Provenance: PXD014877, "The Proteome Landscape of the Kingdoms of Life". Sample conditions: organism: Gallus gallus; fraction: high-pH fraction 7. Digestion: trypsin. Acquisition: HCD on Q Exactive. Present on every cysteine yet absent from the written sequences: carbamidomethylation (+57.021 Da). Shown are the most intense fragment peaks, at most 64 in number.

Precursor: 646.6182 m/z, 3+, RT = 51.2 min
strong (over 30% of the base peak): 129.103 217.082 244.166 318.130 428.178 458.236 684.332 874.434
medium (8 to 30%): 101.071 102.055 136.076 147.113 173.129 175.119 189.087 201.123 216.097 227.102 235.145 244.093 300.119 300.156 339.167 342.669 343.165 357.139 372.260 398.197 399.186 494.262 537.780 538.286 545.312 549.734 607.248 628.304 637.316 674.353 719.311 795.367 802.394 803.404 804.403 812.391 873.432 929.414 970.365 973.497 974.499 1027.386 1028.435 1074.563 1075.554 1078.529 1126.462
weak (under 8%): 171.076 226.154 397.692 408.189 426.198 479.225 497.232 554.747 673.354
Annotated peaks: 175.119 (y1 +R) | 458.236 (y4 +PGE) | 684.332 (y6 +PE) | 342.669 (y6++) | 812.391 (y7 +Q) | 970.365 (b9) | 1027.386 (b10 +G) | 1126.462 (b11 +V) | 795.367 (y7-NH3) | 397.692 (y7-H2O++) | 607.248 (b6-H3PO4) | 929.414 (b10-H3PO4) | 101.071 (Imm-Q) | 102.055 (Imm-E) | 398.197 (y7-H2O++ isotope)
Proposed sequence: AAEEHS(+79.97)PPAGVQPEPGER - 85%
Molecular formula: C78H121N24O32P
Calculated monoisotopic mass: 1936.8316 Da
Intensity explained: 27%
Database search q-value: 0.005
From protein: non-specific serine/threonine protein kinase (AAK1, A0A8V0Z2Z3)
Organism: Gallus gallus
Measured neutral mass: 1936.833 Da